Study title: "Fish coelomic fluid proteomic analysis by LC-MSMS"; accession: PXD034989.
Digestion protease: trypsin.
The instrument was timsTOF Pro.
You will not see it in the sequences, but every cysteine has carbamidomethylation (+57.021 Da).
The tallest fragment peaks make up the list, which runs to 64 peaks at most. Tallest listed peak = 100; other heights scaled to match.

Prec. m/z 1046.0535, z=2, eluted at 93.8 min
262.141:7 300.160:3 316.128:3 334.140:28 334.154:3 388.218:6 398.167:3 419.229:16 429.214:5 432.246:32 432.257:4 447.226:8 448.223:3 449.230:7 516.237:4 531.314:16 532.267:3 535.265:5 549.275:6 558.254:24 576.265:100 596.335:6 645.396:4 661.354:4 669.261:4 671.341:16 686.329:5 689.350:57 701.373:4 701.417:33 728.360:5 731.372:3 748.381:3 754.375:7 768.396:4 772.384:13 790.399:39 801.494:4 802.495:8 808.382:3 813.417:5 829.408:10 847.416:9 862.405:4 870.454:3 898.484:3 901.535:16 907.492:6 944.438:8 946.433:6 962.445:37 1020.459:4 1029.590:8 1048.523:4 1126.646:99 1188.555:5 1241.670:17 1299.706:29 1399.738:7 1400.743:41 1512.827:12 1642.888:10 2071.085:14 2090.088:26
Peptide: M(ox)FGLKVTGDPGATVGLVAVDK, fairly high, 90%
Modifications: oxidation on M1; Theoretical neutral mass: 2090.1082 Da; Intensity explained: 28%; Bond coverage: 9 of 20; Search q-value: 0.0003
Annotated peaks: y2 at 262.141, y4 at 432.246, y5 at 531.314, y7 at 701.417, y9 at 901.535, y11 at 1029.590, y12 at 1126.646, y13 at 1241.670, y15 at 1399.738, b16-NH3²⁺ at 772.384